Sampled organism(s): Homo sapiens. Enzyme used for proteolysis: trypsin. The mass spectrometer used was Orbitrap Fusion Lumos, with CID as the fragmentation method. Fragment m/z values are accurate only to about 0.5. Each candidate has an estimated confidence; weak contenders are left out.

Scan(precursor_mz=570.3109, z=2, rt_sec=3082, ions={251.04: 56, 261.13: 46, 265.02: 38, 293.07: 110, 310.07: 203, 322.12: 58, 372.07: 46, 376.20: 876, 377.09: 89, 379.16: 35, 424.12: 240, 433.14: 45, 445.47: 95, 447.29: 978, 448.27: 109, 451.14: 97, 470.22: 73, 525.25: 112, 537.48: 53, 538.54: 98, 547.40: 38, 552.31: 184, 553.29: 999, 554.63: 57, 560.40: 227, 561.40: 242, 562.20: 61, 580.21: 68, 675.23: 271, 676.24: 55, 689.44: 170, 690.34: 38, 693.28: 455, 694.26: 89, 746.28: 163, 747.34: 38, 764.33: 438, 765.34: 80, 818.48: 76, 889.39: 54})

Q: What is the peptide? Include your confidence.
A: SYAEELAK[TMT6plex] (99%)

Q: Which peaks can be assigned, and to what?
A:
- 251.04: b2+
- 322.12: b3+
- 376.20: y1+
- 377.09: y1+ 13C
- 433.14: b4-H2O+
- 445.47: y6++
- 447.29: y2+
- 448.27: y2+ 13C
- 451.14: b4+
- 560.40: y3+
- 561.40: precursor-H2O++
- 580.21: b5+
- 675.23: b6-H2O+
- 676.24: b6-H2O+ 13C
- 689.44: y4+
- 690.34: y4+ 13C
- 693.28: b6+
- 694.26: b6+ 13C
- 746.28: b7-H2O+
- 764.33: b7+
- 765.34: b7+ 13C
- 818.48: y5+
- 889.39: y6+

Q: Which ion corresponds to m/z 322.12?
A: The identity of the m/z 322.12 peak is b3+: the first 3 residues (SYA), charge 1+.

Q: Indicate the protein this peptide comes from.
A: Very-long-chain 3-oxoacyl-CoA reductase (HSD17B12, Q53GQ0), residues 65 to 72.

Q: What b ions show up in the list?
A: b2, b3, b4, b5, b6 and b7.

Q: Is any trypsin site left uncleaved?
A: The peptide contains none.